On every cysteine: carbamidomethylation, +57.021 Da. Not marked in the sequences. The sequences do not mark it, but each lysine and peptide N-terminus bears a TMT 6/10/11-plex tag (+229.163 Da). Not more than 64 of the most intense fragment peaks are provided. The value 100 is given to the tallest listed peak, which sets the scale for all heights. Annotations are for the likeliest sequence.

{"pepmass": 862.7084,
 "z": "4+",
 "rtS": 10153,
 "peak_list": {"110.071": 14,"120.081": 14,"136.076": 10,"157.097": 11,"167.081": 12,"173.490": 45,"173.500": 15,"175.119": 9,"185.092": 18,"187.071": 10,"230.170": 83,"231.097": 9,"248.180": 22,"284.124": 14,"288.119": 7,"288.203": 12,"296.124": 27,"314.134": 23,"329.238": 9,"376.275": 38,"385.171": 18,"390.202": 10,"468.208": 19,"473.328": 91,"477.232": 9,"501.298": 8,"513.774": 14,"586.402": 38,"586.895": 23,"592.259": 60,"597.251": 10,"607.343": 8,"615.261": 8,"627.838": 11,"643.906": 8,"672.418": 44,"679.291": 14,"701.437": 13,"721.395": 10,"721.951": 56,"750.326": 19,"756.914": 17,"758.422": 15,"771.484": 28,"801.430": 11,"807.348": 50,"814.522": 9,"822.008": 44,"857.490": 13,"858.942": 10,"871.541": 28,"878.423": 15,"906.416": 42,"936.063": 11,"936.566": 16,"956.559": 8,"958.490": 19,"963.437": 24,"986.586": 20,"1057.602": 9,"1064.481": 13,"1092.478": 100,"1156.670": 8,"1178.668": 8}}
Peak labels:
mz,ion
376.275,y1
473.328,y2
701.437,y4
814.522,y5
643.906,y7^2
672.418,y8^2
721.951,y9^2
771.484,y10^2
822.008,y11^2
871.541,y12^2
936.063,y13^2
986.586,y14^2
1178.668,y18^2
390.202,b1
477.232,b2
592.259,b3
679.291,b4
750.326,b5
807.348,b6
906.416,b7
963.437,b8
1092.478,b9
878.423,a7
1064.481,a9
157.097,internal-GV
167.081,internal-PS-18
185.092,internal-PS
187.071,internal-GE
231.097,internal-TE
284.124,internal-GEP
288.119,internal-SEA
296.124,internal-EPS-18
314.134,internal-EPS
385.171,internal-PSEA
615.261,internal-PSEATE
230.170,tag ion
936.566,y13^2 iso1
Plausible peptides:
#1 CSN[Deamidated]SAGVGEPSEATEVTVVGDKLDIPK: confident
Calculated mass: 3446.8059 Da | Cleavages seen: 21 of 26 | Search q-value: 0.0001 | Precursor neutral mass: 3446.804 Da

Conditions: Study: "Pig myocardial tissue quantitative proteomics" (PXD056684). The sample analysed here came from Sus scrofa domesticus. Recorded for this sample: strain: Large White; material: myocardial tissue. Proteolysis: trypsin. MS/MS on Orbitrap Fusion, fragmentation by HCD.